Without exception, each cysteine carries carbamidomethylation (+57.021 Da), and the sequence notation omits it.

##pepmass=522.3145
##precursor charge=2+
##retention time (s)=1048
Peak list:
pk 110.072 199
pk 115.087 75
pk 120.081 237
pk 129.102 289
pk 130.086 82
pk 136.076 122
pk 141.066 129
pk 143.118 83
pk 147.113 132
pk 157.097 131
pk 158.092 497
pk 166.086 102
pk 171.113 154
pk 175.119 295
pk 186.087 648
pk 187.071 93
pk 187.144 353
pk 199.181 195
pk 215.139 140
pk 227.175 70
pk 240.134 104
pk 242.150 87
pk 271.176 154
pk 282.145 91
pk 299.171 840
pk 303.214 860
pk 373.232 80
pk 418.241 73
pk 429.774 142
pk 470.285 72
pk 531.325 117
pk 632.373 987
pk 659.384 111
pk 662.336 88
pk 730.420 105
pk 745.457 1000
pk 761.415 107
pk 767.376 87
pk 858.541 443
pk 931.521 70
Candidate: NALITIDKR
Assignment confidence: almost certain, 99%
Chemical formula: C45H82N14O14 | Calculated mass: 1042.6135 Da | Explained intensity: 72% | Backbone bonds with an ion: 7 of 8 | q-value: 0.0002 | Neutral mass: 1042.614 Da | Stretches of unproven order: N1-A2
Peak annotations:
158.092 → a2
175.119 → y1
186.087 → b2
187.144 → int(IT-CO)
199.181 → int(LI-CO)
215.139 → int(IT)
227.175 → int(LI)
271.176 → a3
282.145 → b3-NH3
299.171 → b3
303.214 → y2
373.232 → y6++
418.241 → y3
429.774 → y7++
531.325 → y4
632.373 → y5
745.457 → y6
858.541 → y7

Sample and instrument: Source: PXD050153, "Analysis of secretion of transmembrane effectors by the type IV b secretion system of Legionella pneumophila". Sample organism: Legionella pneumophila. The digest was prepared with trypsin. Instrument: Q Exactive, HCD.